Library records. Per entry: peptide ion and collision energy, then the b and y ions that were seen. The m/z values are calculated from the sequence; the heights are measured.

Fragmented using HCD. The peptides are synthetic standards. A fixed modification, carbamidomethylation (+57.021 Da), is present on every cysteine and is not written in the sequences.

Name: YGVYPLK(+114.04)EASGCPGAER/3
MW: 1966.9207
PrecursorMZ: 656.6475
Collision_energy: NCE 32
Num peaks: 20
175.1190 27 y1
221.0921 74 b2
265.1401 12 y5++
304.1616 5 y2
320.1605 56 b3
432.2201 15 y4
483.2238 8 b4
529.2729 100 y5
638.2910 25 y11++
689.3035 13 y6
694.8330 9 y12++
743.3594 98 y13++
746.3250 43 y7
824.8911 37 y14++
833.3571 74 y8
904.3942 60 y9
1033.4368 78 y10
1275.5746 25 y11
1388.6587 10 y12
1485.7114 7 y13

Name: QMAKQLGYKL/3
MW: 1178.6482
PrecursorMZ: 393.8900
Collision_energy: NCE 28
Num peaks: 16
132.1019 68 y1
240.6445 3 y4++
260.1064 3 b2
260.1969 63 y2
297.1865 4 y5++
331.1435 6 b3
423.2602 19 y3
425.2633 11 y7++
459.2384 19 b4
460.7818 19 y8++
480.2816 100 y4
524.7841 36 b9++
526.3021 8 y9++
593.3657 36 y5
721.4243 12 y6
849.5193 3 y7

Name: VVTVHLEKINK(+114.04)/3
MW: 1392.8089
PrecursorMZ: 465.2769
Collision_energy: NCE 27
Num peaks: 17
199.1441 23 b2
261.1557 15 y1
300.1918 4 b3
375.1987 8 y2
488.2827 3 y3
498.2853 67 y7++
536.3191 1 b5
547.8195 9 y8++
567.3375 2 b10++
598.3433 100 y9++
616.3777 5 y4
647.8775 65 y10++
649.4032 1 b6
745.4203 11 y5
778.4457 2 b7
858.5043 17 y6
995.5632 8 y7

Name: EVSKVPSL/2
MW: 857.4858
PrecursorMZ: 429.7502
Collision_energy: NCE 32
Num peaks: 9
132.1019 37 y1
219.1339 26 y2
229.1183 5 b2
316.1867 100 y3
415.2551 12 y4
444.2453 2 b4
543.3137 5 b5
630.3821 17 y6
727.3985 2 b7

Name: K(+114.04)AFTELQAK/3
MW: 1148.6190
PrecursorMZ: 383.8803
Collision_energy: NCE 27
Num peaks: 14
147.1128 19 y1
218.1499 39 y2
230.1499 7 y4++
314.1823 59 b2
345.1951 11 y6++
346.2085 36 y3
459.2926 96 y4
461.2507 55 b3
562.2984 16 b4
588.3351 74 y5
689.3828 100 y6
691.3409 15 b5
836.4512 8 y7
907.4883 2 y8

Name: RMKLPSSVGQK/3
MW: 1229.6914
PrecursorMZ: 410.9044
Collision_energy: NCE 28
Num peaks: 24
147.1128 34 y1
265.1676 56 b4++
275.1714 7 y2
288.1489 11 b2
313.6940 27 b5++
332.1928 29 y3
351.6927 100 y7++
357.2100 10 b6++
400.7260 6 b7++
408.2347 3 y8++
416.2438 76 b3
431.2613 18 y4
450.2602 8 b8++
478.7709 10 b9++
518.2933 44 y5
529.3279 76 b4
542.8002 11 b10++
605.3253 80 y6
702.3781 91 y7
713.4127 2 b6
800.4447 4 b7
815.4622 3 y8
899.5131 3 b8
956.5346 6 b9

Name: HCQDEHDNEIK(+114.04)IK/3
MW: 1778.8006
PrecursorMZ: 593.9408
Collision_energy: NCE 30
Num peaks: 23
147.1128 40 y1
260.1969 22 y2
298.0968 40 b2
404.1456 51 b6++
426.1554 6 b3
461.6590 71 b7++
502.3347 36 y3
518.6805 28 b8++
541.1824 88 b4
555.7988 25 y8++
583.2018 81 b9++
615.4188 41 y4
620.3200 55 y9++
639.7438 27 b10++
670.2250 60 b5
741.8628 18 y11++
744.4614 16 y5
760.8128 21 b11++
807.2839 10 b6
817.3548 19 b12++
821.8781 100 y12++
858.5043 37 y6
973.5313 51 y7

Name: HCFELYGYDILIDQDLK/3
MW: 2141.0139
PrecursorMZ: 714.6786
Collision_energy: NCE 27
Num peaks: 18
147.1128 19 y1
260.1969 15 y2
422.7424 6 y7++
454.1920 4 b7++
503.2824 16 y4
574.2078 15 b4
618.3093 55 y5
687.2919 48 b5
731.3934 100 y6
844.4775 99 y7
850.3552 46 b6
907.3767 45 b7
957.5615 21 y8
1070.4401 8 b8
1185.4669 91 b9
1292.6732 7 y11
1298.5510 27 b10
1411.6351 8 b11

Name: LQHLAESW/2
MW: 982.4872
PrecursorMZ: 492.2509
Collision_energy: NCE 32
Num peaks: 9
205.0972 100 y1
242.1499 5 b2
292.1292 58 y2
379.2088 68 b3
492.2929 25 b4
563.3300 27 b5
692.3726 27 b6
779.4046 16 b7
870.4105 3 y7

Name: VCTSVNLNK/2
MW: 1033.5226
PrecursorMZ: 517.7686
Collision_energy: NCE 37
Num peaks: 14
147.1128 23 y1
260.1064 61 b2
261.1557 82 y2
337.6952 2 y6++
361.1540 4 b3
374.2398 42 y3
448.1860 5 b4
468.2344 6 y8++
488.2827 69 y4
587.3511 30 y5
674.3832 75 y6
774.3815 2 b7
775.4308 100 y7
935.4615 35 y8

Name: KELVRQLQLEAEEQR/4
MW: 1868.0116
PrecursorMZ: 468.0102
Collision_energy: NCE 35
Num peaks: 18
175.1190 35 y1
258.1448 4 b2
303.1775 53 y2
371.2289 4 b3
377.7321 17 b6++
432.2201 61 y3
434.2742 46 b7++
498.3035 84 b8++
554.8455 33 b9++
561.2627 61 y4
619.3668 17 b10++
626.3984 3 b5
632.2998 100 y5
654.8853 4 b11++
754.4570 6 b6
761.3424 18 y6
874.4265 4 y7
995.5997 15 b8

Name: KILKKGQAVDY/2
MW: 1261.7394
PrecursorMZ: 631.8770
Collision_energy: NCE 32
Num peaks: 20
182.0812 35 y1
242.1863 55 b2
297.1081 53 y2
355.2704 16 b3
396.1765 4 y3
398.7738 2 b7++
434.2924 16 b8++
483.3653 8 b4
483.8266 61 b9++
511.2875 4 y9++
541.3400 100 b10++
611.4603 6 b5
652.2937 4 y6
780.3887 20 y7
796.5403 10 b7
867.5775 12 b8
908.4836 29 y8
966.6459 24 b9
1021.5677 71 y9
1081.6729 6 b10